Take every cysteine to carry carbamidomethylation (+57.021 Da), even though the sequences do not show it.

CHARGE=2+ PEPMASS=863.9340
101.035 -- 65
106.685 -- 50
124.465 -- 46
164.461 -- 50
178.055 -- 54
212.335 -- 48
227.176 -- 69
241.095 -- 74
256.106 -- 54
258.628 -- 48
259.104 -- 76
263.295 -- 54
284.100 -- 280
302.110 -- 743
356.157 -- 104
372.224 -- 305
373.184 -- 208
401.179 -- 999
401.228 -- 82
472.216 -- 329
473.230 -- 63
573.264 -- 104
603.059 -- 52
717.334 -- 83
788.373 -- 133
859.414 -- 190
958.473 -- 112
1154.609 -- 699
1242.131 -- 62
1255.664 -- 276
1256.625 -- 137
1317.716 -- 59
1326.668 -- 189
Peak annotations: 372.224 (y4+); 717.334 (y7+); 788.373 (y8+); 859.414 (y9+); 958.473 (y10+); 1154.609 (y12+); 1255.664 (y13+); 1326.668 (y14+); 101.035 (b1+); 302.110 (b3+); 401.179 (b4+); 472.216 (b5+); 573.264 (b6+); 284.100 (b3-H2O+); 373.184 (a4+)
Putative peptide: (carb)-GSNVATPVVAASEEPAGK
Estimated probability: 0.90
Competing matches: nothing close
Precursor neutral mass: 1725.853 Da
Order not fixed by the main ion series: S2-N3, P7-V8, S12-E14, P15-K18

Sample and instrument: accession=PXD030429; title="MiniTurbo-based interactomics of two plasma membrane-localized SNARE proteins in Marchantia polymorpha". Sampled organism(s): Marchantia polymorpha. Streptavidin or Myc-Trap pulldown, on-bead trypsin digestion, stage-tip desalting; nanoLC C18 (EASY-nLC) coupled to Q Exactive (Plus), DDA Top10/Top15 HCD. Digest: trypsin. Setup: Q Exactive, HCD.